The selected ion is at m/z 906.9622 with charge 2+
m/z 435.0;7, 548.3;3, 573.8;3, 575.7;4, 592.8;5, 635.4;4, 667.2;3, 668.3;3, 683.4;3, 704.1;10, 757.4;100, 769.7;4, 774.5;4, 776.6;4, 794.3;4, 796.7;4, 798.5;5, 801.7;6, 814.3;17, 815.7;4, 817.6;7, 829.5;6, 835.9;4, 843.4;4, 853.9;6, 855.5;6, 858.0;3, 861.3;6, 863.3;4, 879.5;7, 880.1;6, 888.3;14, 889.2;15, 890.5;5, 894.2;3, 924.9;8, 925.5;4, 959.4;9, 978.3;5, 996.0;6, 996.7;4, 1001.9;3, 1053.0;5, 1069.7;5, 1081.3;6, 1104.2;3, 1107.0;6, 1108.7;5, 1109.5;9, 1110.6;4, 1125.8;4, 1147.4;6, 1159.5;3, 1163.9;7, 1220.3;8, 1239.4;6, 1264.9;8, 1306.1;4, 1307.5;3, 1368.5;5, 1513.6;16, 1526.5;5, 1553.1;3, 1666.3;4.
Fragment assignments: 704.1 is y5 | 888.3 is y7 +AL | 959.4 is y8 +A | 1159.5 is y10 +EA | 1513.6 is y13 +PQE | 757.4 is y13++ | 814.3 is y14++ +L | 1109.5 is b11 | 978.3 is b10-H2O | 1220.3 is b12-H2O | 1110.6 is b11 isotope
Candidate peptides:
1) DALPQEEAAALEEWLK (probable, 90%)
Modifications: none
Molecular formula: C81H125N19O28
Calculated mass: 1811.8941 Da
Error: +8.7 ppm
Matched intensity: 43%
Bond coverage: 6 of 15
Protein: Chaperone protein HtpG (htpG, B2UP42)
Residues the ladder does not order: D1-A2, P4-E6, E7-A8, A10-L11, E12-K16

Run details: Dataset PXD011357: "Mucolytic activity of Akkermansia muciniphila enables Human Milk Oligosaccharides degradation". The sample analysed here came from Akkermansia muciniphila ATCC BAA-835. The sample: strain: Muc T (ATCC BAA-835); material: cells; genotype: wild type; medium: basal medium with 0.5% purified mucin; time: 15 h. Enzyme: trypsin. Note that the data were acquired on LTQ Orbitrap with CID fragmentation. Low-resolution MS/MS; allow 0.5 m/z on fragment masses.